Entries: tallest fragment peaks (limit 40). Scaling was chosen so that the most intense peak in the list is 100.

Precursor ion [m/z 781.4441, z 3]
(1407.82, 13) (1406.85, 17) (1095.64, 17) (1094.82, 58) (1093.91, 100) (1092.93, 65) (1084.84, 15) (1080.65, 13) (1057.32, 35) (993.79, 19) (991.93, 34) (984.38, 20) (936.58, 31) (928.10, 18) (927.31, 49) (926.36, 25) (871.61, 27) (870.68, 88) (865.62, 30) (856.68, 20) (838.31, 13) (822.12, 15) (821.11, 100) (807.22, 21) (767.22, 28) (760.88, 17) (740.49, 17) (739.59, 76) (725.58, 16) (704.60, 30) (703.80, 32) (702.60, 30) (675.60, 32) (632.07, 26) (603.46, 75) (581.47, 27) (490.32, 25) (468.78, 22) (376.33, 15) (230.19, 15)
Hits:
* (+229.16)-MMSK(+229.16)PQTSGAYVLNK(+229.16) | 0.99
Mods: a TMT 6/10/11-plex tag on the N-terminus, a TMT 6/10/11-plex tag on K4 and a TMT 6/10/11-plex tag on K15
Calculated mass: 2341.3106 Da
Precursor error: -0.1 ppm
Matched intensity: 58%
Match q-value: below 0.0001
Protein match: RNA-binding protein 27 (RBM27, Q9P2N5)
Measured neutral mass: 2341.310 Da
Residues the ladder does not order: S3-Q6, G9-A10
Fragment matches: 376.33 (y1); 468.78 (b4^2+ or y6^2+); 490.32 (y2); 581.47 (b6^2+); 603.46 (y3); 632.07 (b7^2+); 675.60 (b8^2+); 702.60 (y4); 703.80 (y11^2+ or b9^2+); 739.59 (b10^2+); 821.11 (b11^2+); 865.62 (y5); 870.68 (b12^2+); 926.36 (y13^2+); 927.31 (b13^2+); 936.58 (y6 or b4); 984.38 (b14^2+); 991.93 (y14^2+); 1080.65 (y8); 1406.85 (y11 or b9)

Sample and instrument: The material is from Homo sapiens. The digest was prepared with trypsin. How were the spectra acquired? On Orbitrap Fusion, using CID. Low-resolution MS/MS; allow 0.5 m/z on fragment masses.